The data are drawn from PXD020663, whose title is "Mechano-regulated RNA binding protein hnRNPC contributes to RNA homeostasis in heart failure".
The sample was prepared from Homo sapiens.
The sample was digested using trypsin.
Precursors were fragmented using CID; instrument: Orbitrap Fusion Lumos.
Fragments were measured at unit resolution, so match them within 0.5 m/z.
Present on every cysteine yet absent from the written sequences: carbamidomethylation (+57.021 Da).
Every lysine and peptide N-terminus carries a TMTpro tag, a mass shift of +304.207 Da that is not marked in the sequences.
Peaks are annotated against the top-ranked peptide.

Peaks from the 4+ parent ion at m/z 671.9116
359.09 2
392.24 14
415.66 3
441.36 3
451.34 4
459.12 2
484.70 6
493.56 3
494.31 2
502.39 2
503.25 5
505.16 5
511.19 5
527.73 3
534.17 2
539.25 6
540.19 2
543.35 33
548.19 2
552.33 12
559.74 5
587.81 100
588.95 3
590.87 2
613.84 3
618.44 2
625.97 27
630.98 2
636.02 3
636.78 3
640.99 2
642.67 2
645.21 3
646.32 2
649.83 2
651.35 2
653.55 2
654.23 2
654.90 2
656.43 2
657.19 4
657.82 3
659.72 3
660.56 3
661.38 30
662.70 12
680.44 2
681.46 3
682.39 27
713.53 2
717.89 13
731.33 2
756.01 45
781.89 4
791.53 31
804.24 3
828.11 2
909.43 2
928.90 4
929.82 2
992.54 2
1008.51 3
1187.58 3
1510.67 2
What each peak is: {"451.34": "y1", "548.19": "y2", "587.81": "y5 2+", "661.38": "y6 2+", "717.89": "y7 2+", "791.53": "y8 2+", "505.16": "b2", "552.33": "b8 2+", "625.97": "b9 2+", "682.39": "b10 2+", "756.01": "b11 2+", "543.35": "b8-H2O 2+"}
Rank 1: TVPEVSSVFIFPPKPK - high, 99%
Modifications: only the fixed ones | Elemental formula: C110[13C]21H209N21[15N]6O31 | Theoretical neutral mass: 2683.6134 Da | Error: +1.4 ppm | Explained intensity: 67% | Observed mass: 2683.617 Da | Peptide ends: one end was not made by the enzyme